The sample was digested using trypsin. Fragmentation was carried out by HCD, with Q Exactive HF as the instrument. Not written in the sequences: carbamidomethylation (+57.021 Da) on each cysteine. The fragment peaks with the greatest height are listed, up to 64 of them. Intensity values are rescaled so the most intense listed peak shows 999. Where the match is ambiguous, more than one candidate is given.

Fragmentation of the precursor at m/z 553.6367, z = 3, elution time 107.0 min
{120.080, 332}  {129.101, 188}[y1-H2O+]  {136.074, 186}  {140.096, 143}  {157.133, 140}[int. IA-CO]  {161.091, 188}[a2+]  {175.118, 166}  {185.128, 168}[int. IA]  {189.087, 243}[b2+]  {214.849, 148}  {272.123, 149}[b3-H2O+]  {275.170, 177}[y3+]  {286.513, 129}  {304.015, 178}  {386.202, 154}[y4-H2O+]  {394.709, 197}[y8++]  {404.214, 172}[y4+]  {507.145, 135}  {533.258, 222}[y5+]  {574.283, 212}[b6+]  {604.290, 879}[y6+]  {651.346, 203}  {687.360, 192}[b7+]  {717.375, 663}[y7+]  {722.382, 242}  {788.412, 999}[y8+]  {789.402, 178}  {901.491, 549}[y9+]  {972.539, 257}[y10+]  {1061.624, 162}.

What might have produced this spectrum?
#1 STTAVNIALALAEEGAK, 0.85
#2 STTAVNLALALAEEGAK, 0.15
I/L variants: identical fragment masses.